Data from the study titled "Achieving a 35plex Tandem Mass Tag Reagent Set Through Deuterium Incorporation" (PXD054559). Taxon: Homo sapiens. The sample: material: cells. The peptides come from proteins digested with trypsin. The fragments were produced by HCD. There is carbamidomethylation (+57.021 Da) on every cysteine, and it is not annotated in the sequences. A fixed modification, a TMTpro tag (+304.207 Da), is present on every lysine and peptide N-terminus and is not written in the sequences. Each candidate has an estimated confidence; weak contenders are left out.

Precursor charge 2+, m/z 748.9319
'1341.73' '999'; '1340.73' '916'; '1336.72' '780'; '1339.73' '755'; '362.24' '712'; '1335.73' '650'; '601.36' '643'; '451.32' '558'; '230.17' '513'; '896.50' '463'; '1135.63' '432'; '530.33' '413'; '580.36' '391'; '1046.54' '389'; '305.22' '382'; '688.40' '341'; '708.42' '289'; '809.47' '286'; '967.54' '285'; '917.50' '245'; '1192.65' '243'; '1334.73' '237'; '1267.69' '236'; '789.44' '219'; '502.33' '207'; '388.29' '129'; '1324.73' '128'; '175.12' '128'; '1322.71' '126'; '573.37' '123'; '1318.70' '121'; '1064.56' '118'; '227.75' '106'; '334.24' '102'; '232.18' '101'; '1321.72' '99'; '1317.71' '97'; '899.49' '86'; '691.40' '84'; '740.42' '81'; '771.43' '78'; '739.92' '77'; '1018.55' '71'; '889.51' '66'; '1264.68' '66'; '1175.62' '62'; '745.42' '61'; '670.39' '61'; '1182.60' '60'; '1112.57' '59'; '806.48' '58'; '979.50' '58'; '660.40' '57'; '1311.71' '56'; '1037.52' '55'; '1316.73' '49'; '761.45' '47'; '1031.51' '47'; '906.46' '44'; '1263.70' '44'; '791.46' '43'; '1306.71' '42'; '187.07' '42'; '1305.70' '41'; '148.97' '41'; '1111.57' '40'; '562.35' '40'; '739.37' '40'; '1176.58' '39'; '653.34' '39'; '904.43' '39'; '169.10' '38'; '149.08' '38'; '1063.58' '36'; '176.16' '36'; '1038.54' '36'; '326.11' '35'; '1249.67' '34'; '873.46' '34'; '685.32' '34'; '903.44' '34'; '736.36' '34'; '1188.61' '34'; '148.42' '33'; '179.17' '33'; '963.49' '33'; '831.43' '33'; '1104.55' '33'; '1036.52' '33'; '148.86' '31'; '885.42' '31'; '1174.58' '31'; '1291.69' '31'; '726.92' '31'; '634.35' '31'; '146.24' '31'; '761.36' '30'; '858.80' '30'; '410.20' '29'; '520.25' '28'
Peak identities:
b1: 362.24
b4: 601.36
y1: 451.32
y5: 896.50
y8: 1135.63
b3: 530.33
y2: 580.36
b8: 1046.54
cleaved tag: 305.22
b5: 688.40
y3: 708.42
y4: 809.47
y6: 967.54
b7: 917.50
b6: 789.44
a3: 502.33
a4: 573.37
a1: 334.24
b7-H2O: 899.49
y3-NH3: 691.40
precursor-NH3++: 740.42
b6-H2O: 771.43
precursor-H2O++: 739.92
a8: 1018.55
a7: 889.51
b5-H2O: 670.39
a5: 660.40
a6: 761.45
y4-H2O: 791.46
y2-H2O: 562.35
internal-PA: 169.10
Peptide matches: {"GPAASTQEK": "99%"}
PTMs: only the fixed ones; Precursor error: +0.1 ppm; Intensity explained: 46%; Bond coverage: 7 of 8; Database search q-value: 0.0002; Protein match: Condensin complex subunit 1 (NCAPD2, Q15021); Precursor neutral mass: 1495.849 Da